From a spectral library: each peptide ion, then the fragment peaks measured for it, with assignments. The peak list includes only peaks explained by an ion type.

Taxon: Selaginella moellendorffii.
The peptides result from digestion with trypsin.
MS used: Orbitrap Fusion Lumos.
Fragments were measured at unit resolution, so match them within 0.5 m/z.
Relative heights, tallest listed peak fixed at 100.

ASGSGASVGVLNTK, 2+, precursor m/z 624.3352
475.36	14	y4
574.56	14	y5
589.27	14	y13^2
599.46	21	b8-18
615.57	100	prec-18^2
617.60	7	b8
631.49	16	y6
730.70	10	y7
755.56	9	b10-18
817.67	23	y8
888.62	7	y9
Match probability: 0.99

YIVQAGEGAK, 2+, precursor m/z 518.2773
249.18	26	a2
277.20	23	b2
376.26	11	b3
380.43	11	y8^2
461.38	11	y5
504.28	12	b4
509.11	67	prec-18^2
532.40	16	y6
575.46	11	b5
660.54	28	y7
661.48	10	y7 isotope
759.57	100	y8
760.56	43	y8 isotope
889.65	8	b9
Match probability: 0.99